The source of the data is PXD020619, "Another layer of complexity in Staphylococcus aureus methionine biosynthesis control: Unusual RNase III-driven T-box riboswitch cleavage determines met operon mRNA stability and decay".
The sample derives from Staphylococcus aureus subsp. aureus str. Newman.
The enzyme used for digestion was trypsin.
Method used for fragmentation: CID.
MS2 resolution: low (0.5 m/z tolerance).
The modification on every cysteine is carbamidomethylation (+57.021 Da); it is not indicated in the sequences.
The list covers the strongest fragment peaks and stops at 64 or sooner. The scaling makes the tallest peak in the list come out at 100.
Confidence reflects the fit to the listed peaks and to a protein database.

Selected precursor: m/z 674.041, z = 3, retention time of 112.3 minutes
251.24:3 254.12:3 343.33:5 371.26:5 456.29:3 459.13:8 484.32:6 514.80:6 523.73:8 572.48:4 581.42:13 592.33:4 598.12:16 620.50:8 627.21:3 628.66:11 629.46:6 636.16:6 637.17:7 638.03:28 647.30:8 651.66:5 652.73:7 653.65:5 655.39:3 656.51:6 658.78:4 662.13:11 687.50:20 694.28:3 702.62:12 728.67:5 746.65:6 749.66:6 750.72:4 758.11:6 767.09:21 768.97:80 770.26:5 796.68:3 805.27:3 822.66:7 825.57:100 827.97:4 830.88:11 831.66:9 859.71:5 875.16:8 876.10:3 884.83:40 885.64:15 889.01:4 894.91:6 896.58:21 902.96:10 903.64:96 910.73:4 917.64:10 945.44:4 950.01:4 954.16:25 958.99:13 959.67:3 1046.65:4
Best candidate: LTGVLYVLDEPSIGLHQR[+10.0083] [secure]
Modifications: a heavy SILAC label on R18
Elemental formula: C85[13C]6H148N20[15N]4O27
Calculated monoisotopic mass: 2019.1028 Da
Share of listed intensity explained: 53%
Backbone bonds with an ion: 11 of 17
Protein match: UvrABC system protein A (uvrA, P63382)
Residues: 505-522
Protein's organism: Staphylococcus aureus
Order not fixed by the main ion series: P11-I13, G14-R18
Fragment annotation:
b4: 371.26
b5: 484.32
y10++: 581.42
y5: 620.50
y11++: 638.03
y12++: 687.50
b7: 746.65
y13++: 768.97
y14++: 825.57
b8: 859.71
y15++: 875.16
y16++: 903.64
y8: 917.64
y17++: 954.16
y9: 1046.65